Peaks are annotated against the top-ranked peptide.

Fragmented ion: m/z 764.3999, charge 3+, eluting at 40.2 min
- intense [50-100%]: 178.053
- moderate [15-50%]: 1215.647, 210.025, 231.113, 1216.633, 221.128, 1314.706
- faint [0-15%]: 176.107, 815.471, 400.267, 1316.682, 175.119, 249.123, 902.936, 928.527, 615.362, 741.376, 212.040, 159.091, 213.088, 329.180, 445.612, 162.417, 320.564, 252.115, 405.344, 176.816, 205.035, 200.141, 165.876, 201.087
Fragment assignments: 175.12: y1; 400.27: y3; 615.36: y5; 815.47: y7; 1215.65: y11; 1314.71: y12; 249.12: b2; 231.11: b2-H2O; 221.13: a2
Peptide call: FTAETSIQVVGDDLTVTNPKR
Est. probability: 90%
Modifications: none | Monoisotopic mass: 2290.1805 Da | Mass error: -1.1 ppm | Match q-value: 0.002 | Neutral mass: 2290.178 Da | Order not fixed by the main ion series: F1-T2, A3-V9, G11-L14, T15-V16, T17-N18, P19-K20

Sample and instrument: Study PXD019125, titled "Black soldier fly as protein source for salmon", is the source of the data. The sample under study is from Salmo salar. Recorded for this sample: material: skin mucus; time: 7 weeks of feeding. Peptides were generated by digestion with trypsin. These are HCD spectra acquired on Q Exactive.